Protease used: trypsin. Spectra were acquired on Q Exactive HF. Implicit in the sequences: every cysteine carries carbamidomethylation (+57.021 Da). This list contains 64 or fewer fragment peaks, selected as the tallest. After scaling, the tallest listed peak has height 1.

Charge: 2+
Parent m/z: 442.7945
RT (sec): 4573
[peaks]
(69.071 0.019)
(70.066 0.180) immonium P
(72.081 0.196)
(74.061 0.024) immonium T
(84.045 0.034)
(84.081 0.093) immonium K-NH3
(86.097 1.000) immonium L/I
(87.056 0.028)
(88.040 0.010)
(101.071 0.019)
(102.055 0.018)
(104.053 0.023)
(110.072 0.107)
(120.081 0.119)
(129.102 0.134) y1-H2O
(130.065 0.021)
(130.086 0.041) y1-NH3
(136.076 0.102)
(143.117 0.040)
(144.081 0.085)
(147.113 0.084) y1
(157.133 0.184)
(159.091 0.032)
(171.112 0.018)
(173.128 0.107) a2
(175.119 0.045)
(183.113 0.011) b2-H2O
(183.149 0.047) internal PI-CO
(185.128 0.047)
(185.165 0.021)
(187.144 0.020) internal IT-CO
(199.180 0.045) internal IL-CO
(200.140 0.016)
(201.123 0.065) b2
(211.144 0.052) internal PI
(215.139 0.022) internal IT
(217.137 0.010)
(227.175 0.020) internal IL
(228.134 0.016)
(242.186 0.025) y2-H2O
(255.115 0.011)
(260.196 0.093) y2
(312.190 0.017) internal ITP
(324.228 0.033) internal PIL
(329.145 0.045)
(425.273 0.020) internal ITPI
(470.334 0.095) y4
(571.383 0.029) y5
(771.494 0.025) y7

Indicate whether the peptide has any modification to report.
No, there is none to report.

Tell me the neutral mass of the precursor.
The expression (m/z − 1.00728) × 2 evaluates to 883.574 Da.

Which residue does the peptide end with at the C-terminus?
Lysine (K).

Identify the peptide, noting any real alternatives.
{"LSITPILK": "99%"}

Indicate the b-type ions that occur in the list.
b2.

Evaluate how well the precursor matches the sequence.
Calculation gives m/z 442.7944, hence an error of +0.2 ppm.

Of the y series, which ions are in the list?
y1, y2, y4, y5 and y7.